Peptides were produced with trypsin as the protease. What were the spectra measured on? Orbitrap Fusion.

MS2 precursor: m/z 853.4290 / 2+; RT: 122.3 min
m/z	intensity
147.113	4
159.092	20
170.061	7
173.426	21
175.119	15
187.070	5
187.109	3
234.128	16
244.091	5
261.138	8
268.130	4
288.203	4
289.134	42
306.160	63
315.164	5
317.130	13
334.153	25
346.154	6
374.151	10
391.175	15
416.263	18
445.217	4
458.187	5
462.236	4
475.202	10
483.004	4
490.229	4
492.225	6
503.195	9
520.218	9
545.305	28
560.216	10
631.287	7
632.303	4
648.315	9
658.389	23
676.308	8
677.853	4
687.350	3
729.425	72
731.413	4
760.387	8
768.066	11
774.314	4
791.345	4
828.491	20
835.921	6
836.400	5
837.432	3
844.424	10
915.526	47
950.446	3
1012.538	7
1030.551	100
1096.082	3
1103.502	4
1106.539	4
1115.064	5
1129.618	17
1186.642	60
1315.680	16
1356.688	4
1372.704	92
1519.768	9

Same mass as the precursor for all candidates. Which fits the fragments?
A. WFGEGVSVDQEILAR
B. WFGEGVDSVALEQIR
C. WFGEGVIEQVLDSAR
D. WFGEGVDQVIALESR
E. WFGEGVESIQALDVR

B, sequence WFGEGVDSVALEQIR. b and y ions that find a matching peak: 13 for A, 19 for B, 12 for C, 14 for D and 12 for E.

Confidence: confident
Labelled peaks: 1030.551 is y9, 1372.704 is y13, 729.425 is y6, 306.160 is a2, 1186.642 is y11, 915.526 is y8, 545.305 is y4, 334.153 is b2, 658.389 is y5, 159.092 is imm. W, 828.491 is y7, 416.263 is y3, 1129.618 is y10, 1315.680 is y12, 175.119 is y1, 391.175 is b3, 844.424 is precursor-H2O 2+, 648.315 is a6, 1519.768 is y14, 520.218 is b4, 676.308 is b6, 760.387 is y14 2+, 1012.538 is y9-H2O, 492.225 is a4, 244.091 is internal GEG, 187.070 is internal GE, 288.203 is y2, 677.853 is y13-H2O 2+, 187.109 is internal SV